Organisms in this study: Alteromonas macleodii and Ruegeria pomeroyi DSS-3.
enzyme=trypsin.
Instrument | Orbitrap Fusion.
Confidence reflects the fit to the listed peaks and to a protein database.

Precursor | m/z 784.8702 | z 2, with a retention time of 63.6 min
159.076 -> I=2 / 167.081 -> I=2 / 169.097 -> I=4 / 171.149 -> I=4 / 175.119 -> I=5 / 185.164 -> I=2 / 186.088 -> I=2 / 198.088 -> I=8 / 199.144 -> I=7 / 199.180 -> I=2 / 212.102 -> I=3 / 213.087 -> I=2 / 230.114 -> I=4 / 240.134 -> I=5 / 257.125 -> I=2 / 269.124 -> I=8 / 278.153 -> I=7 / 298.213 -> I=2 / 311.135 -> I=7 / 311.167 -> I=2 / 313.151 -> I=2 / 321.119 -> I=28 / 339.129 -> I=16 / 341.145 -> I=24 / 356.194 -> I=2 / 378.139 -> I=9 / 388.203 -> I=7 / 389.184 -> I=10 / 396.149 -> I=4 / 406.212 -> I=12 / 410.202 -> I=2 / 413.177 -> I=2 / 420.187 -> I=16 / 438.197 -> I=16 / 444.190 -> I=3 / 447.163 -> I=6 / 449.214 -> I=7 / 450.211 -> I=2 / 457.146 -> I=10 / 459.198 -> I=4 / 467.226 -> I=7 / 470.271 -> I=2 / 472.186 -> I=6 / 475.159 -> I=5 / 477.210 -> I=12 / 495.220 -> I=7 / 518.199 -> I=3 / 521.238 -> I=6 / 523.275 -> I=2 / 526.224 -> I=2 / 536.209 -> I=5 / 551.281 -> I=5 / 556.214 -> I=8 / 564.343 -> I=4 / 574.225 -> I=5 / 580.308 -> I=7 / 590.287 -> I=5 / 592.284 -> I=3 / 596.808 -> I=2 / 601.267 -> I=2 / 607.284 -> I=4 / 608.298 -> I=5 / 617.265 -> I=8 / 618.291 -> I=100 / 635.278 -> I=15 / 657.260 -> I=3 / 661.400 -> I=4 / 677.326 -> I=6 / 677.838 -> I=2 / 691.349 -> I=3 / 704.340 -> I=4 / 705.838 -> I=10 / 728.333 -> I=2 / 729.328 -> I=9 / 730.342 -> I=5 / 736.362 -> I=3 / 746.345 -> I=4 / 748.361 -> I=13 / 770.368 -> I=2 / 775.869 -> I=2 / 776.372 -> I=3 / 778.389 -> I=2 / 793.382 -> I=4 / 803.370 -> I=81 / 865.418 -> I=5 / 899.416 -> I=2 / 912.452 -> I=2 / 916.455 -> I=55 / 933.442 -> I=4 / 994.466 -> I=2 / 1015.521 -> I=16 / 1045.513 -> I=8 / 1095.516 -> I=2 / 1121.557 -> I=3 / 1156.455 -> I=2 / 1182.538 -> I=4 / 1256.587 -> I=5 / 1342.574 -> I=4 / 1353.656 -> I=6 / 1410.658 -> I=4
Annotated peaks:
- y1, 175.119
- a2, 199.180
- y5, 592.284
- y6, 691.349
- b6, 704.340
- y13^2, 728.333
- parent-H2O^2, 775.869
- parent-NH3^2, 776.372
- y7, 778.389
- y8, 865.418
- y9, 994.466
- y10, 1095.516
- y11, 1182.538
- y12, 1342.574
Leading candidate: LLC[Carbamidomethyl]STESSVSAVC[Carbamidomethyl]R, probability 90%
PTMs: carbamidomethylation on C3 and carbamidomethylation on C13
Matched intensity: 6%
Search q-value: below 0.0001
Neutral mass: 1567.726 Da
Order not fixed by the main ion series: S10-C13